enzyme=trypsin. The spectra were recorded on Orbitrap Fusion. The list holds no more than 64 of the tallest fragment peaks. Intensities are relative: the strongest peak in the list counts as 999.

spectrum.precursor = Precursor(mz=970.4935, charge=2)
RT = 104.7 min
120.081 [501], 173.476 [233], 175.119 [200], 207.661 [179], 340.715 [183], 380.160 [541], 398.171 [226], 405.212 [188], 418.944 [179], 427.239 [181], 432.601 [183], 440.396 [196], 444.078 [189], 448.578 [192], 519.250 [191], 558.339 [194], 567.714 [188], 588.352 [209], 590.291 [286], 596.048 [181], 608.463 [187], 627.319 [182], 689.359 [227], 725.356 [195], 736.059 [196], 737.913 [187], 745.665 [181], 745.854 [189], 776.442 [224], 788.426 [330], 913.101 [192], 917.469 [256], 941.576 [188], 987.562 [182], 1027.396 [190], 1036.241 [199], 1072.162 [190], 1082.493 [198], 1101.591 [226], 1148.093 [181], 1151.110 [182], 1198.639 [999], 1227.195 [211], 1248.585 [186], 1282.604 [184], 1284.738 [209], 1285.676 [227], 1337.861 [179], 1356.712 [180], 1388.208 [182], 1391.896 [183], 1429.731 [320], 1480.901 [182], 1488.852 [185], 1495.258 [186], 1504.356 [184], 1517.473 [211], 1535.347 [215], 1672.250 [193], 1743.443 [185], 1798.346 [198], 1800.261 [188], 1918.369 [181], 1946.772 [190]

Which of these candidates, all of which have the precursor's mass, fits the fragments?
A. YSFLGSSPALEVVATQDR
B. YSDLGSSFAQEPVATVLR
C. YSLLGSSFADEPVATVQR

Answer A: YSFLGSSPALEVVATQDR.

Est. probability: 0.99
Labelled peaks: 175.119 (y1+); 519.250 (y4+); 590.291 (y5+); 689.359 (y6+); 788.426 (y7+); 917.469 (y8+); 1101.591 (y10+); 1198.639 (y11+); 1285.676 (y12+); 1429.731 (y14+); 398.171 (b3+); 380.160 (b3-H2O+); 405.212 (int(SFLG)); 120.081 (F immonium)